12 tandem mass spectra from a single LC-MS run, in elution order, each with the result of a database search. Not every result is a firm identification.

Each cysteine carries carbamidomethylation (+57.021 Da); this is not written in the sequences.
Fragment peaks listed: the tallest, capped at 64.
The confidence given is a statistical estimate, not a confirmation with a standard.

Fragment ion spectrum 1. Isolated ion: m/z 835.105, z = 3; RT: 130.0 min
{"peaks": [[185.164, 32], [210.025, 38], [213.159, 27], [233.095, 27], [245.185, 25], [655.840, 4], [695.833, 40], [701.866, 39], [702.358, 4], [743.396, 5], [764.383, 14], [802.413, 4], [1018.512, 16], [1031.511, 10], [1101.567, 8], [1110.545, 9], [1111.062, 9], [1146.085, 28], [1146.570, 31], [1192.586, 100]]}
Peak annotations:
1018.512	y11
701.866	y14(2+)
1031.511	y20(2+)
1110.545	y22(2+)
1146.085	y23(2+)
764.383	y23(3+)
213.159	b2
1101.567	b11
743.396	b14(2+)
185.164	a2
Assignment: VLASASTLDKDLRDGATGNIDAATK
Probability: 60%
Other candidates: another sequence or form, probability 40%

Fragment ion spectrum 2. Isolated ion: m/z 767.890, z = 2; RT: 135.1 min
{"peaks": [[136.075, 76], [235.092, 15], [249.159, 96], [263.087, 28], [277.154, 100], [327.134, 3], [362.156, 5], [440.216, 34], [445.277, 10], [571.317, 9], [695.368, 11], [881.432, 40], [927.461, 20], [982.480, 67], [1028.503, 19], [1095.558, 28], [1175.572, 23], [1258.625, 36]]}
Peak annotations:
445.277	y4
695.368	y6
881.432	y8
982.480	y9
1095.558	y10
1258.625	y11
277.154	b2
440.216	b3
249.159	a2
327.134	YY internal
136.075	imm. Y
Assignment: IYYLTGESYAQVK
Probability: 99%
Other candidates: none close

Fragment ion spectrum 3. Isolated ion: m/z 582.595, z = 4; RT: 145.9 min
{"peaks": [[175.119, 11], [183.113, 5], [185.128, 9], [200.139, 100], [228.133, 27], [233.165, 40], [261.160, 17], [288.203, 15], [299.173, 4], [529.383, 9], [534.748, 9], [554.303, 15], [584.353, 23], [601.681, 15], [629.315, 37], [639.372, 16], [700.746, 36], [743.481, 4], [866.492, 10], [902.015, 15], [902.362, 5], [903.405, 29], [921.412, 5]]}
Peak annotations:
175.119	y1
288.203	y2
529.383	y4
743.481	y6
866.492	y15(2+)
902.015	y16(2+)
601.681	y16(3+)
639.372	y17(3+)
700.746	y19(3+)
228.133	b2
299.173	b3
200.139	a2
185.128	IA internal
Assignment: NIAIIAHVDHGKTTLVDKLLR
Probability: 90%
Other candidates: none close

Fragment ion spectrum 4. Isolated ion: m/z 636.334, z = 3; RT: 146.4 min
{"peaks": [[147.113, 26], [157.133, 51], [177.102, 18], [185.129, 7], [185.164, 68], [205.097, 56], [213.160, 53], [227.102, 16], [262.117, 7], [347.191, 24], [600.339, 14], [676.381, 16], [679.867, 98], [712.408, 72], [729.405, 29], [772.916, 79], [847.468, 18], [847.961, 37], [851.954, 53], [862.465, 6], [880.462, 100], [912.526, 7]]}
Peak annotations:
147.113	y1
347.191	y3
679.867	y12(2+)
729.405	y13(2+)
772.916	y14(2+)
851.954	y16(2+)
880.462	y17(2+)
205.097	b2
262.117	b3
177.102	a2
Assignment: FGGTSVGSIERIEQVAEK
Probability: 90%
Other candidates: none close

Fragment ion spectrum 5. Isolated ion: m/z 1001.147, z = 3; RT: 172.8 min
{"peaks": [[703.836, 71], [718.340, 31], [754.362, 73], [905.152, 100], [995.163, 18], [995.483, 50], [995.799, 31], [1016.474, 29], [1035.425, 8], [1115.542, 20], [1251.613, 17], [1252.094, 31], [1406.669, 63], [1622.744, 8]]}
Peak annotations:
754.362	y6
1016.474	y8
1115.542	y9
1406.669	y12
703.836	y12(2+)
1622.744	y14
1251.613	y21(2+)
995.163	p-H2O(3+)
995.483	p-NH3(3+)
Assignment: AQDGKTYQLNFIDTPGHVDFTYEVSR
Probability: 60%
Other candidates: another sequence or form, probability 40%

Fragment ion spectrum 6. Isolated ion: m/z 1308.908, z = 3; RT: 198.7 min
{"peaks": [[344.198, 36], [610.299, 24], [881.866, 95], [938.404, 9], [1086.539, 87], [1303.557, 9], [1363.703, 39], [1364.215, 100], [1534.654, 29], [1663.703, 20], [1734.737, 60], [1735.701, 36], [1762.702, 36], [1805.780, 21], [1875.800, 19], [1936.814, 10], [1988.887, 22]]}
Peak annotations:
610.299	y5
1086.539	y9
1534.654	y12
1663.703	y13
1734.737	y14
1805.780	y15
1936.814	y16
344.198	b3
1762.702	b15
881.866	b15(2+)
1875.800	b16
938.404	b16(2+)
1988.887	b17
Assignment: MVILMDDEDRENEGDIIMAAECCQPEHINFMAK
Probability: 45%
Other candidates: MVILMDDEDRENEGDLIMAAECCQPEHINFMAK, probability 45%
Mass alone cannot separate the I and L versions.

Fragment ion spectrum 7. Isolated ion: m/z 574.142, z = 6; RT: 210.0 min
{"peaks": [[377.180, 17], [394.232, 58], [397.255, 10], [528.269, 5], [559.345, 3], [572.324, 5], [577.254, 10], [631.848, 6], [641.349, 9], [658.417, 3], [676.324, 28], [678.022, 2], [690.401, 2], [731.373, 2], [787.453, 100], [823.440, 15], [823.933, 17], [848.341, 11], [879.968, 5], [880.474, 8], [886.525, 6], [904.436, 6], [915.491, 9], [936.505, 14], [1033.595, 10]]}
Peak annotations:
397.255	y3
690.401	y6
787.453	y7
394.232	y7(2+)
886.525	y8
1033.595	y9
631.848	y11(2+)
848.341	b8
731.373	b13(2+)
823.440	b15(2+)
879.968	b16(2+)
915.491	b17(2+)
377.180	FTQ internal
528.269	PGHVH internal
641.349	PGHVHL internal
880.474	b16(2+) 13C
Assignment: ATGMKDEDFKKPIIAIANSFTQFVPGHVHLK
Probability: 90%
Other candidates: none close

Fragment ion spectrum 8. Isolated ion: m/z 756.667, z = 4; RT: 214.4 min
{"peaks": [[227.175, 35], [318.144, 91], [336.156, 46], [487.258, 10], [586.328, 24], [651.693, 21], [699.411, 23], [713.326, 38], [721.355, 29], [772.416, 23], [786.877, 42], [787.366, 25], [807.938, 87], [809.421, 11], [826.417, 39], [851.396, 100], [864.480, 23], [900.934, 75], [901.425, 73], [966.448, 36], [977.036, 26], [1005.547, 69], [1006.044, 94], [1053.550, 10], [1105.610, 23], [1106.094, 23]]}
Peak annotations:
487.258	y5
586.328	y6
699.411	y7
772.416	y15(2+)
807.938	y16(2+)
864.480	y17(2+)
977.036	y19(2+)
651.693	y19(3+)
1005.547	y20(2+)
1105.610	y22(2+)
227.175	b2
1006.044	y20(2+) 13C
Assignment: ILTLCGGVSLGPQIASLEHGAHIIVGTPGR
Probability: 90%
Other candidates: none close

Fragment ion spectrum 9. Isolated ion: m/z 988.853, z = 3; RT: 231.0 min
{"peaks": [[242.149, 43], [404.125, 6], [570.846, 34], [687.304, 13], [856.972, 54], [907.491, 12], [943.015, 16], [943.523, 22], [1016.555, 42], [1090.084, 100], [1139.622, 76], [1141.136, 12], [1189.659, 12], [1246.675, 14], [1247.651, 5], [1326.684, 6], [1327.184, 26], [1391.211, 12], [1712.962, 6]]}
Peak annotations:
1712.962	y18
856.972	y18(2+)
907.491	y19(2+)
943.015	y20(2+)
1016.555	y21(2+)
1090.084	y22(2+)
1139.622	y23(2+)
1246.675	y25(2+)
1326.684	y26(2+)
242.149	b3
687.304	b7
404.125	GACD internal
943.523	y20(2+) 13C
Assignment: ALGACDVVFFATPHGVAHALAGELLAAGTK
Probability: 90%
Other candidates: none close

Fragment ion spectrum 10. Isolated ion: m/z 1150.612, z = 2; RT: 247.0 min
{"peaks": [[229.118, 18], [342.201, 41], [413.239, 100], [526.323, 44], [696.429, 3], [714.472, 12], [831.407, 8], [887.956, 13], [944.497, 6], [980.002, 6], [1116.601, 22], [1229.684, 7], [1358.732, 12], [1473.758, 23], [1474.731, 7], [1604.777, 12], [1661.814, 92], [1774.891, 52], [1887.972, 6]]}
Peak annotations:
714.472	y6
1116.601	y10
1229.684	y11
1358.732	y12
1473.758	y13
1604.777	y14
1661.814	y15
831.407	y15(2+)
1774.891	y16
887.956	y16(2+)
1887.972	y17
944.497	y17(2+)
980.002	y18(2+)
229.118	b2
342.201	b3
413.239	b4
526.323	b5
696.429	b7
Assignment: DIIAILGMDELSEADKQLVAR
Probability: 99%
Other candidates: none close

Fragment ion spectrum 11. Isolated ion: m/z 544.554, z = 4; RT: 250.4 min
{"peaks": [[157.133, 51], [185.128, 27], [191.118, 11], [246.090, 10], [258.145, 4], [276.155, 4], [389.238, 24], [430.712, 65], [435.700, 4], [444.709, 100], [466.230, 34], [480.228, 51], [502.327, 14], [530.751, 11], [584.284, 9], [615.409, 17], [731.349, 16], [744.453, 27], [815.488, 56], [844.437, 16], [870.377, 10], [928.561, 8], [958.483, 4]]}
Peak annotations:
276.155	y2
389.238	y3
502.327	y4
615.409	y5
744.453	y6
815.488	y7
928.561	y8
185.128	b2
258.145	y2-H2O
157.133	a2
Assignment: AIVTGITGQDGAYLAELLLEK
Probability: 90%
Other candidates: none close

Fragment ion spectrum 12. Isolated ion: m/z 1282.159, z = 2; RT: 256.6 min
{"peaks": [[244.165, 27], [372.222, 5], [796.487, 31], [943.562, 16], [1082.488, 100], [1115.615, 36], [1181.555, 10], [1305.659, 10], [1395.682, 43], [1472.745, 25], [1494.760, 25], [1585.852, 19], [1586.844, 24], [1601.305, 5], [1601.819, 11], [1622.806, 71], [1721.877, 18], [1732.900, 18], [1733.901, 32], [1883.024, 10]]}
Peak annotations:
1082.488	y9
1181.555	y10
1395.682	y12
1494.760	y13
1622.806	y15
1721.877	y16
Assignment: AEATLGGELVGAVITVPAYFDDAQR
Probability: 90%
Other candidates: none close

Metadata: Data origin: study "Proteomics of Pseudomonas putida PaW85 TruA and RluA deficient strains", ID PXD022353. Organism: Pseudomonas putida KT2440. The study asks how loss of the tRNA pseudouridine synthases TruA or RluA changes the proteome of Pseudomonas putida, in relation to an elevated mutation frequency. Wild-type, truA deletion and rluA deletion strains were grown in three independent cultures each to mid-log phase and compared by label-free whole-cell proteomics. Sample conditions: strain: PaW85 (KT2440 isogenic); material: whole cells; genotype: wild type; medium: M9 glucose + casamino acids; time: mid-log phase. The peptides result from digestion with trypsin. Recorded on LTQ Orbitrap XL.